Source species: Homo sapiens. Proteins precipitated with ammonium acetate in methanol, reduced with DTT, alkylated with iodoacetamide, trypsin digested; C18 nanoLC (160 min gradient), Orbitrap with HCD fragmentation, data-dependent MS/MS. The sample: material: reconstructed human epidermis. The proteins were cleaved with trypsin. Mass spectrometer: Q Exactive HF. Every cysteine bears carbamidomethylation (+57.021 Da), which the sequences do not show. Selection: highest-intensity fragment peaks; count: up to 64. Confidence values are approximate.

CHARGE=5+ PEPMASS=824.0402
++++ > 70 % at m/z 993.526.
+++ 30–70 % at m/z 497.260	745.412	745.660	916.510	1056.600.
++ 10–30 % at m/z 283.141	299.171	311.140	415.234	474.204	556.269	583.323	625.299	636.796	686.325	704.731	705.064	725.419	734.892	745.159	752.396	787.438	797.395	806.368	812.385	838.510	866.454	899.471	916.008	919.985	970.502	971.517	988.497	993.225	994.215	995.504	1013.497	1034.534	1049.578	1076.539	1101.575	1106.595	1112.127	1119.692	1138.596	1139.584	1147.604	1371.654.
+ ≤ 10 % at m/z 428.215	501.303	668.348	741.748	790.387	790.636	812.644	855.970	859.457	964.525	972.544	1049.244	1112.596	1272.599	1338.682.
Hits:
1) GQLEQPVFAPAPGQVQ(+0.98)DIQPALPTKGEVLLPVEHQQQK	0.25
2) GQLEQPVFAPAPGQ(+0.98)VQDIQPALPTKGEVLLPVEHQQQK	0.25
3) GQLEQPVFAPAPGQVQDIQ(+0.98)PALPTKGEVLLPVEHQQQK	0.20
4) GQLEQPVFAPAPGQVQDIQPALPTKGEVLLPVEHQQQK via the M+1 peak	0.15
Source protein: Involucrin (IVL, P07476); Neutral mass: 4115.165 Da
What each peak is for the leading candidate: int(PGQ) = 283.141 | b(3) = 299.171 | int(PVFA) = 415.234 | b(4) = 428.215 | y(8)++ = 497.260 | b(5) = 556.269 | int(PVFAPA) = 583.323 | y(5) = 668.348 | y(19)+++ = 704.731 | y(19)+++ 13C = 705.064 | b(7) = 752.396 | y(6) = 797.395 | y(37)^5 = 812.644 | y(23)+++ = 866.454 | b(8) = 899.471 | y(16)++ = 916.008 | y(16)++ 13C = 916.510 | b(9) = 970.502 | y(17)++ = 972.544 | y(8) = 993.526 | y(29)+++ = 1049.578 | y(19)++ = 1056.600 | y(9) = 1106.595 | y(20)-NH3++ = 1112.127 | b(11) = 1138.596